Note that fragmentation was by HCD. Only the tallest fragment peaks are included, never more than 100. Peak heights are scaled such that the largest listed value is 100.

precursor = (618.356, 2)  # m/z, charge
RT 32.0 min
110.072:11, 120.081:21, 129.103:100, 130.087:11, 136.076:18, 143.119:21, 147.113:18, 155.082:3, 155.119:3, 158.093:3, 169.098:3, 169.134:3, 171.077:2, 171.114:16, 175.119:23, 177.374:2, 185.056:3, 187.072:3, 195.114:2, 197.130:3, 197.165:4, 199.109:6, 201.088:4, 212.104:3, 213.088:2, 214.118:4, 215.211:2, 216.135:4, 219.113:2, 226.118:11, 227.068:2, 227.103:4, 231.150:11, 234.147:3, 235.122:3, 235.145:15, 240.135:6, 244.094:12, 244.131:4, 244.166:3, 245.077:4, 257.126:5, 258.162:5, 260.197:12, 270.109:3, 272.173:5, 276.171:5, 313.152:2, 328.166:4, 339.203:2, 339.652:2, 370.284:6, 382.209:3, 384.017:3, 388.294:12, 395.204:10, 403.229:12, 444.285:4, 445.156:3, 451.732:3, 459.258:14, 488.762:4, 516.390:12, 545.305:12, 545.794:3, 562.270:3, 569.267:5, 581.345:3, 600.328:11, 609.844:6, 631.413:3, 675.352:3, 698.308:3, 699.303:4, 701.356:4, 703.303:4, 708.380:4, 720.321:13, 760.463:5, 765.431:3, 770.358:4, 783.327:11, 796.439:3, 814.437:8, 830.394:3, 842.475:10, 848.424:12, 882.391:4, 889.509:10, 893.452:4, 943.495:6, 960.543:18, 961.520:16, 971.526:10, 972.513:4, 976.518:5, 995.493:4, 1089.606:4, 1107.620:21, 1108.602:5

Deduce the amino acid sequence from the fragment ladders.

The precursor appears at m/z 618.356 with charge 2+; its neutral mass is 1234.697 Da.

y ladder (C-terminus first), start = water + proton (19.018):
y1 147.113: +128.095 = K
y2 260.197: +113.084 = L/I
y3 388.294: +128.097 = K
y4 516.390: +128.096 = K
y5 631.413: +115.023 = D
y6 760.463: +129.050 = E
y7 889.509: +129.046 = E
y8 960.543: +71.034 = A
y9 1107.620: +147.077 = F
Last y ion to whole peptide (MH+): 128.08 = K

Here is the b series, read from the N-terminus and starting from a proton (1.007):
b2 276.171: +275.164 = tentatively F + K, order unknown
b(n) 720.321: +444.150 = an open gap
b(n) 848.424: +128.103 = K
b(n) 976.518: +128.094 = K
b(n) 1089.606: +113.088 = L/I
Gap from the last b ion to MH+ - H2O: 128.09 = K

The match is the peptide KFAEEDKKLK. Its calculated mass is 1234.692 Da. Caveat: nothing in these steps tells L from I.

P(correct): 0.99
Explained peaks:
129.10: y1-H2O
1107.62: y9
120.08: imm. F
147.11: y1
960.54: y8
720.32: b6
260.20: y2
388.29: y3
516.39: y4
848.42: b7
545.31: b9++
130.09: y1-NH3
889.51: y7
943.50: y8-NH3
609.84: p-NH3++
370.28: y3-H2O
760.46: y6
276.17: b2
976.52: b8
258.16: b2-H2O
1089.61: b9
488.76: b8++
703.30: b6-NH3
545.79: y9-NH3++
830.39: b7-H2O
631.41: y5